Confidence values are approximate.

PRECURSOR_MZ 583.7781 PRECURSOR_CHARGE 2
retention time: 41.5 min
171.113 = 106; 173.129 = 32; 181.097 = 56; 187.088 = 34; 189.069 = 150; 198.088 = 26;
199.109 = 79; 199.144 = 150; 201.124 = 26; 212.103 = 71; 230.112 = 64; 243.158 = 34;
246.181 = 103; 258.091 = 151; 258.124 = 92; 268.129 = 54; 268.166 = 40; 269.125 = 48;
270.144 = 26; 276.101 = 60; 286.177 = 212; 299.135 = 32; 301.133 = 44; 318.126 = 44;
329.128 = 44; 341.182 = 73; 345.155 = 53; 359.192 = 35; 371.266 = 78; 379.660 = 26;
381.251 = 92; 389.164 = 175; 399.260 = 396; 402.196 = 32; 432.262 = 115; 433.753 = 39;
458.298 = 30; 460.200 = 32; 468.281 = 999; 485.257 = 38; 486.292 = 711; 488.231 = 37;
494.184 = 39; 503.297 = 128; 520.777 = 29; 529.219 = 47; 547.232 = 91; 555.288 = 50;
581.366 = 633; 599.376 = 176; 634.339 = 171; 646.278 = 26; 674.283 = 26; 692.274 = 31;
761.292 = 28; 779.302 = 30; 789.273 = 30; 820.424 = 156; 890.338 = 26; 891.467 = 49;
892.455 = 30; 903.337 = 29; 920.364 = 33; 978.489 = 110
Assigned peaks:
b2 189.069
y2 246.181
b3-H2O 258.091
b3 276.101
b4-H2O 329.128
y6-NH3++ 402.196
y3 432.262
y4 503.297
y5 634.339
y6 820.424
y8 978.489
Peptide call: GMSAWMAWVK
Estimated probability: 0.99
Alternative assignments: -
Mods: none | Mass error: +0.3 ppm | Intensity explained: 18% | Bond coverage: 7 of 9 | Measured neutral mass: 1165.542 Da | Residues whose order the peaks leave open: G1-M2, V9-K10

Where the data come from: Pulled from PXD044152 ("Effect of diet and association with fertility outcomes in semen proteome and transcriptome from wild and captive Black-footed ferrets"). The sample was prepared from Mustela nigripes. The sample: material: semen (pooled by diet group); method: C18 nanoLC 60 min, Orbitrap Exploris 480, data-dependent acquisition. The sample was digested using trypsin.